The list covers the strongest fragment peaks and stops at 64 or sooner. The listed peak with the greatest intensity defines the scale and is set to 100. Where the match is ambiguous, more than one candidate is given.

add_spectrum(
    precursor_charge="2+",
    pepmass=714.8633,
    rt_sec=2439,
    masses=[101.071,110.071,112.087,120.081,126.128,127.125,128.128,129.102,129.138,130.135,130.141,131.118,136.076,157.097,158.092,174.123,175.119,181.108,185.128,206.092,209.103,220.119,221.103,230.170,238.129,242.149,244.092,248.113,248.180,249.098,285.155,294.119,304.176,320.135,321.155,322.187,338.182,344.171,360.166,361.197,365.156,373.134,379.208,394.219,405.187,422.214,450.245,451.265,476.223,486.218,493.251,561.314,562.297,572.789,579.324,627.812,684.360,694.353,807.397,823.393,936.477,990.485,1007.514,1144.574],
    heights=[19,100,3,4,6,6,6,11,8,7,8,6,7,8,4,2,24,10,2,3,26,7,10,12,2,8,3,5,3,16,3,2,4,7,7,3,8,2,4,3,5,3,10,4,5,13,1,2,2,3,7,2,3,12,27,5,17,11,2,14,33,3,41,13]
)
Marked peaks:
175.119 → y1+ +R
338.182 → y2+ +Y
451.265 → y3+ +I
579.324 → y4+ +Q
694.353 → y5+ +D
823.393 → y6+ +E
936.477 → y7+ +L
1007.514 → y8+ +A
1144.574 → y9+ +H
572.789 → y9++
157.097 → b1+ +[Carbamyl]-L
285.155 → b2+ +Q
422.214 → b3+ +H
493.251 → b4+ +A
627.812 → b10++
158.092 → y1-NH3+
321.155 → y2-NH3+
561.314 → y4-H2O+
562.297 → y4-NH3+
990.485 → y8-NH3+
405.187 → b3-NH3+
476.223 → b4-NH3+
129.102 → a1+
394.219 → a3+
181.108 → HA-CO internal
185.128 → AL internal
209.103 → HA internal
242.149 → QI internal
244.092 → DQ internal
322.187 → HAL internal
373.134 → EDQ internal
450.245 → QHAL internal
486.218 → LEDQ internal
101.071 → immonium Q
110.071 → immonium H
112.087 → immonium R-NH3
136.076 → immonium Y
Best hit: [Carbamyl]-LQHALEDQIYR
Conf.: 99%
Chemical formula: C62H97N19O20
Theoretical neutral mass: 1427.7157 Da
Protein match: Nonsense-mediated mRNA decay factor SMG8 (SMG8, Q8ND04)
Protein positions: 300-310
Organism: Homo sapiens

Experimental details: The sample was obtained from Homo sapiens. FASP tryptic digestion, TMT-10plex labelling, pooled and separated by HiRIEF isoelectric focusing (IPG strips), fractions run on nano C18 LC with Q Exactive, HCD MS/MS top 5. Sample conditions: strain: U1810; material: lung cancer cell line cells; time: 32 h after transfection; method: TMT-10plex, HiRIEF, Q Exactive. The peptides result from digestion with trypsin. The fragmentation method was HCD.